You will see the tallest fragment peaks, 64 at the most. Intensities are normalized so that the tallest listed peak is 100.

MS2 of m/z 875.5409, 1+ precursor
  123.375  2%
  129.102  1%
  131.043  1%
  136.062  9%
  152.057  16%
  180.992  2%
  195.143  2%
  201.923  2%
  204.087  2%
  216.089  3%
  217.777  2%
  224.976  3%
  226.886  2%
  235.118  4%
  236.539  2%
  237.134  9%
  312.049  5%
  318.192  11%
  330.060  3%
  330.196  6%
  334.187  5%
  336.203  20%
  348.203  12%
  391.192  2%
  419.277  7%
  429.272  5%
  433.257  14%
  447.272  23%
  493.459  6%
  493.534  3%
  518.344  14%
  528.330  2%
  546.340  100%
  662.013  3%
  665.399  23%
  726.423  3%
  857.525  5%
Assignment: LPHVVPTL (very strong, 98%)
Monoisotopic mass: 874.5276 Da | Share of listed intensity explained: 73% | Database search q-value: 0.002 | Protein match: Dynein axonemal assembly factor 5 (DNAAF5, Q86Y56) | Taxon: Homo sapiens
Interpreted peaks:
429.272	y4
665.399	y6 +HV
348.203	b3 +LPH
447.272	b4 +V
546.340	b5 +V
726.423	b7-H2O
419.277	a4
518.344	a5
857.525	prec-H2O
235.118	internal PH
237.134	internal HV
334.187	internal PHV
336.203	internal HVV
433.257	internal PHVV

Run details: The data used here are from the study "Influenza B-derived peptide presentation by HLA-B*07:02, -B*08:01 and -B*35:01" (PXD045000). organism=Homo sapiens. Sample details: strain: C1R.B*35:01; material: B-lymphoblastoid cells; genotype: transfected with HLA-B*35:01; treatment: uninfected; extract: HLA class I peptides immunopurified with W6/32 antibody; fraction: pool 3. Digestion: none; peptides measured without protease treatment. Data were collected on Q Exactive.